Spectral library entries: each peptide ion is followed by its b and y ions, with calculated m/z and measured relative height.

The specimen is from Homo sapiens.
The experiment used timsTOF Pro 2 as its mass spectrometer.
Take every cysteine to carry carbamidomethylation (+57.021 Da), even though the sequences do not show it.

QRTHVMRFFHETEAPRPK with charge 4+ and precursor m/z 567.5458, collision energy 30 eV
377.1949 60 b6 2+
386.2146 44 b3
399.7271 43 y7 2+
455.2454 31 b7 2+
464.2484 61 y8 2+
497.3195 41 y4
523.2736 46 b4
528.7796 70 b8 2+
532.7778 39 y9 2+
568.3566 23 y5
602.3138 63 b9 2+
622.3420 62 b5
670.8433 24 b10 2+
697.3992 60 y6
735.3646 29 b11 2+
785.8884 50 b12 2+
798.4468 100 y7
823.4170 29 y13 2+
850.4097 41 b13 2+
909.4836 30 b7
927.4894 17 y8
992.0045 54 y16 2+

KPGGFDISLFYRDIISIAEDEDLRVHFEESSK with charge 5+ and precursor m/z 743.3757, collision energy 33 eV
244.1368 63 b5 2+
795.8734 46 y13 2+
805.4223 60 b14 2+
860.3947 100 y14 2+
895.9132 76 y15 2+
905.4803 45 b16 2+
915.4935 40 b9
995.9713 57 y17 2+
997.5410 52 b18 2+
1062.5619 47 b10

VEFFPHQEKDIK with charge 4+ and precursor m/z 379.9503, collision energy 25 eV
260.1969 100 y2
375.2238 79 y3
449.2431 62 y7 2+
497.7694 88 y8 2+
620.3079 46 b5
632.3614 48 y5
644.8379 92 y10 2+
760.4199 22 y6
897.4789 98 y7
994.5316 69 y8

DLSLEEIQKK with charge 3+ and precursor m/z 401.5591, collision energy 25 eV
229.1183 86 b2
316.1503 46 b3
444.2635 65 y7 2+
487.7795 81 y8 2+
516.3504 43 y4
558.2770 60 b5
645.3930 100 y5
774.4356 59 y6
887.5197 27 y7

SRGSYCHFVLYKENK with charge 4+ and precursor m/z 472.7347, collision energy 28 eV
261.1557 76 y2
424.6770 100 b7 2+
498.2112 67 b8 2+
518.2933 16 y4
547.7454 72 b9 2+
551.2573 40 b5
681.3566 51 y5
711.2879 18 b6
794.4407 30 y6
848.3468 5 b7
893.5091 11 y7
995.4152 29 b8

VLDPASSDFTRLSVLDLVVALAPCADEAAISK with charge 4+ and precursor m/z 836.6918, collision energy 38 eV
234.1448 27 y2
531.2502 92 y10 2+
566.7688 64 y11 2+
583.3086 46 b6
623.3108 8 y12 2+
658.8294 26 y13 2+
785.3676 30 b8
801.4303 52 b15 2+
804.4098 40 y8
858.9438 37 b16 2+
915.4858 32 b17 2+
932.4360 40 b9
964.4404 28 y9
965.0200 33 b18 2+
1014.5543 4 b19 2+
1033.4836 22 b10
1050.0728 39 b20 2+
1061.4932 100 y10
1132.5303 24 y11
1316.6515 18 y13

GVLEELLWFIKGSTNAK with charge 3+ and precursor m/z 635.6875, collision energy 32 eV
409.7402 41 y8 2+
433.2405 27 y4
528.2664 35 b5
576.3140 42 y10 2+
577.2940 31 y6
632.8561 50 y11 2+
641.3505 27 b6
689.3981 100 y12 2+
705.3890 17 y7
753.9194 42 y13 2+
754.4345 40 b7
818.4407 37 y14 2+
818.4730 34 y8
874.9827 53 y15 2+
965.5414 31 y9
1087.5823 23 b9
1151.6207 19 y10
1264.7048 21 y11

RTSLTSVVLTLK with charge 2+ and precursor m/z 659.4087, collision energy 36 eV
361.2445 59 y3
474.3286 62 y4
573.3970 57 y5
646.3519 100 b6
745.4203 46 b7
844.4887 64 b8
957.5728 34 b9
973.6292 31 y9
1058.6205 67 b10
1171.7045 30 b11

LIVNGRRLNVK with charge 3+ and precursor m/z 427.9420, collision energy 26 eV
246.1812 46 y2
440.2867 32 b4
478.7910 39 y8 2+
497.3082 35 b5
518.8223 54 b9 2+
528.3253 41 y9 2+
584.8673 100 y10 2+

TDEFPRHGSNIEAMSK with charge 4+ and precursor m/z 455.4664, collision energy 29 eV
346.1245 46 b3
365.1853 73 y3
436.2224 100 y4
514.2332 18 b9 2+
565.2650 55 y5
571.2547 36 b10 2+
627.7968 53 b11 2+
678.3491 44 y6
692.3180 77 b12 2+
746.3468 44 b6

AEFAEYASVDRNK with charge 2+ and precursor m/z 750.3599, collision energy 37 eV
348.1554 68 b3
417.2568 49 y3
419.1925 75 b4
532.2838 46 y4
548.2351 100 b5
631.3522 28 y5
711.2985 31 b6
718.3842 42 y6
782.3356 17 b7
789.4213 37 y7
952.4847 16 y8
1081.5272 37 y9
1152.5643 64 y10

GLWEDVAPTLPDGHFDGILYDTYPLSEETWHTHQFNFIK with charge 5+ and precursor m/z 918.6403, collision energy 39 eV
357.1921 75 b3
486.2347 46 b4
601.2617 64 b5
668.3766 69 y5
700.3301 45 b6
771.3672 73 b7
875.9072 100 b16 2+
933.4941 69 y7
1007.4945 59 y16 2+
1139.5500 50 y18 2+
1156.5471 36 b21 2+
1197.0635 47 y19 2+
1207.0709 38 b22 2+
1278.5951 73 y20 2+
1458.7277 57 y11